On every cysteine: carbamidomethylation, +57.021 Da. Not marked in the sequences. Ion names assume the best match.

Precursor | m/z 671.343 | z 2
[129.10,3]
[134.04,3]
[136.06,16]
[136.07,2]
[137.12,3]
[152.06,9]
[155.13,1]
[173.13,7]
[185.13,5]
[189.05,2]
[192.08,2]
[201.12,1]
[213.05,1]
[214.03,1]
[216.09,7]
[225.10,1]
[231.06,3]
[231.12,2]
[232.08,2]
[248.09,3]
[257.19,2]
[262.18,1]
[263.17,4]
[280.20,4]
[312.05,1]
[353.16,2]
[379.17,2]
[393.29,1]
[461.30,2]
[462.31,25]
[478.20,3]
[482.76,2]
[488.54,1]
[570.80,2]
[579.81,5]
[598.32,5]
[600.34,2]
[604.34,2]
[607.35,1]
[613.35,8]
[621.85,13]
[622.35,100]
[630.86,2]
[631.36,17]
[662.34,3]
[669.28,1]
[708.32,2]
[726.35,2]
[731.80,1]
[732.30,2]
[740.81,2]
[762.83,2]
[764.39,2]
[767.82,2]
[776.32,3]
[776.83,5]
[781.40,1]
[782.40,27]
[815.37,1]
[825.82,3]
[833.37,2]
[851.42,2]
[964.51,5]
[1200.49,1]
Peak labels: y1+ = 185.13; b2-NH3+ = 263.17; b2+ = 280.20; b3+ = 393.29; b4-H3PO4+ = 462.31; y9-H3PO4++ = 482.76; y5+ = 598.32; precursor-H3PO4++ = 622.35; precursor-H2O++ = 662.34; b6-H2O+ = 726.35; y7-H2O+ = 764.39; y7+ = 782.40; y8-H3PO4+ = 851.42; y9-H3PO4+ = 964.51
Possible sequences:
1) LR(+10)LS(ph)PSPTSQR(+10), probability 0.99
Mods: a heavy SILAC label on R2, phosphorylation on S4 and a heavy SILAC label on R11
Molecular formula: C40[13C]12H93N10[15N]8O20P
Monoisotopic mass: 1340.6717 Da
Intensity explained: 53%
Bonds covered: 5 of 10
Species: Homo sapiens
Measured neutral mass: 1340.671 Da
Order not shown by the fragments: L1-R2, P5-S6, P7-Q10

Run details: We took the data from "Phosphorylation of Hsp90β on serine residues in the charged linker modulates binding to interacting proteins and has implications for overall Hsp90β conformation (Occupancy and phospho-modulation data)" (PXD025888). The sample under study is from Homo sapiens. MS used: Orbitrap Fusion.